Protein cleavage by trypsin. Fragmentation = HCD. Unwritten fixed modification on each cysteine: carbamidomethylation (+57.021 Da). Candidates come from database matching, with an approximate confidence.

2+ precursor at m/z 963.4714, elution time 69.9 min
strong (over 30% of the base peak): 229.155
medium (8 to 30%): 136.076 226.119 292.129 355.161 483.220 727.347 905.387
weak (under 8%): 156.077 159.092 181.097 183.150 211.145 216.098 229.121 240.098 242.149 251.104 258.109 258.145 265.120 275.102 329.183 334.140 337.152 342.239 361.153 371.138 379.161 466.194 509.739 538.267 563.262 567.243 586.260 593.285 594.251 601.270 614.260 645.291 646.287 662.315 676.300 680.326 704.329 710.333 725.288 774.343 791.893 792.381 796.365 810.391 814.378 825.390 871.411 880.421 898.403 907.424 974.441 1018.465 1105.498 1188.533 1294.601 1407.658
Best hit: YQPQEQMLSTYSQLPL
Confidence: 99%
Close rivals: n/a
Elemental formula: C86H132N20O28S; Theoretical neutral mass: 1924.9241 Da; Precursor error: +2.2 ppm; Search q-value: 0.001; Residues the ladder does not order: Y1-Q2, P3-E5, T10-Q13, P15-L16
Peak identities: y2 at 229.155, Y immonium at 136.076, int. QPQE at 483.220, int. PQE at 355.161, int. PQEQML at 727.347, int. QP at 226.119, b2 at 292.129, b7 at 905.387, int. PQEQM at 614.260, y3 at 342.239, b8 at 1018.465, int. SQ at 216.098, b6 at 774.343, int. YSQ at 379.161, y2-H2O at 211.145, int. TY at 265.120, int. SQL at 329.183, b10-H2O at 1188.533, int. QE at 258.109, b5 at 646.287, b2-NH3 at 275.102, b9 at 1105.498, int. PQE-H2O at 337.152, int. YS at 251.104, int. QE-H2O at 240.098, int. QL at 242.149, int. YSQ-H2O at 361.153